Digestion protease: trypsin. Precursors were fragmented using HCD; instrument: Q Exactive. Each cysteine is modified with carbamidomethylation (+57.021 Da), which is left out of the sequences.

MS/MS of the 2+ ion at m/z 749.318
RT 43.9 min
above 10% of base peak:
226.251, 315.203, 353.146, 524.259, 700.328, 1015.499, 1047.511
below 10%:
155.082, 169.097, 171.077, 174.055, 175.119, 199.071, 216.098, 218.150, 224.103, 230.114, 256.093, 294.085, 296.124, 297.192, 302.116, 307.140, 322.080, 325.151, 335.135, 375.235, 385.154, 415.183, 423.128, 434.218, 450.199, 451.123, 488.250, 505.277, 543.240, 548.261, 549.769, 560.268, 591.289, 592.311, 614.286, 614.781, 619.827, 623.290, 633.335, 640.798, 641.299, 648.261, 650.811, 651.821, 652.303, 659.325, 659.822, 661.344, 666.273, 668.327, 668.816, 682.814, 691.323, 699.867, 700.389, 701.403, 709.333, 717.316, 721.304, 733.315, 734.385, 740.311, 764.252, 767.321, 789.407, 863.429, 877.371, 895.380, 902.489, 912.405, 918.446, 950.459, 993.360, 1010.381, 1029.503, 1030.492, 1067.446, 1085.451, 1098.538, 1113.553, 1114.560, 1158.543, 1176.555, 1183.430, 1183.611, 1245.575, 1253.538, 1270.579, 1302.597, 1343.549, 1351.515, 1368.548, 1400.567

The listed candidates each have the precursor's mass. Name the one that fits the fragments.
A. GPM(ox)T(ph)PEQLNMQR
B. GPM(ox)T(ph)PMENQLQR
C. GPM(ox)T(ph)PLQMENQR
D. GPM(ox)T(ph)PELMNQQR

(A)
b and y ions with a match: 10 for A, 6 for B, 6 for C and 7 for D.

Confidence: 0.98
Annotated peaks:
b2+	155.082
y1+	175.119
b3+	302.116
b4-H3PO4+	385.154
y3+	434.218
y4+	548.261
y9-H3PO4++	549.769
y10-H3PO4++	623.290
y5+	661.344
precursor-H3PO4++	700.328
precursor-CH4SO++	717.316
precursor-H2O++	740.311
y6+	789.407
y7+	918.446
y8+	1015.499
y9-H3PO4+	1098.538
y10-H3PO4+	1245.575
y10+	1343.549